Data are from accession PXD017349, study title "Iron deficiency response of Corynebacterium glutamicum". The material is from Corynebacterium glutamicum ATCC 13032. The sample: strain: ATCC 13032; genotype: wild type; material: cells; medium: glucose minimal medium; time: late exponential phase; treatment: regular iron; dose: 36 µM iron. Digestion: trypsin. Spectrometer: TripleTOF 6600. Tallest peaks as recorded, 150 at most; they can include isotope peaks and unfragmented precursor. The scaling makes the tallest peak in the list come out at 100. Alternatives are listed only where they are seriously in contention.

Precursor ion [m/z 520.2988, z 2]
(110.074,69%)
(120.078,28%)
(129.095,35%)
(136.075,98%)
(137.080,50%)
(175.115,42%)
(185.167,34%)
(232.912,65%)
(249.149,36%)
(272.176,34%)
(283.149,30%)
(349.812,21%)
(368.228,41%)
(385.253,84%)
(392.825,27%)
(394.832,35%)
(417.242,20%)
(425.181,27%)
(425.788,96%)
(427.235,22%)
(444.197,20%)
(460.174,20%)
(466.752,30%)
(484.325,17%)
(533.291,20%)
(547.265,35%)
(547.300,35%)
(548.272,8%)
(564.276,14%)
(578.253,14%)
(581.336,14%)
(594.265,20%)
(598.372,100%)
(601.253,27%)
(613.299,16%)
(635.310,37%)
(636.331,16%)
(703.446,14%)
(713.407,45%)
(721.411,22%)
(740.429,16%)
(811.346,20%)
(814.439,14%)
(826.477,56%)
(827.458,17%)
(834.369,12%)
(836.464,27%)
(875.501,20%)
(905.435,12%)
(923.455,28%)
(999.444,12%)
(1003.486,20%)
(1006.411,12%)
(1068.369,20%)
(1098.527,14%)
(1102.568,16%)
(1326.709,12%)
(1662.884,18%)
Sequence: VNLDNVPLR - high
PTMs: none
Elemental formula: C45H78N14O14
Calculated mass: 1038.5822 Da
Matched intensity: 20%
Backbone bonds with an ion: 5 of 8
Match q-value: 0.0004
Protein match: Phosphoribosylformylglycinamidine synthase subunit PurL (purL, Q8NMI5)
Organism: Corynebacterium glutamicum
Precursor neutral mass: 1038.583 Da
Residues whose order the peaks leave open: V1-N2, P7-R9
What each peak is: 385.253 -> y3; 484.325 -> y4; 598.372 -> y5; 713.407 -> y6; 826.477 -> y7; 368.228 -> y3-NH3; 581.336 -> y5-NH3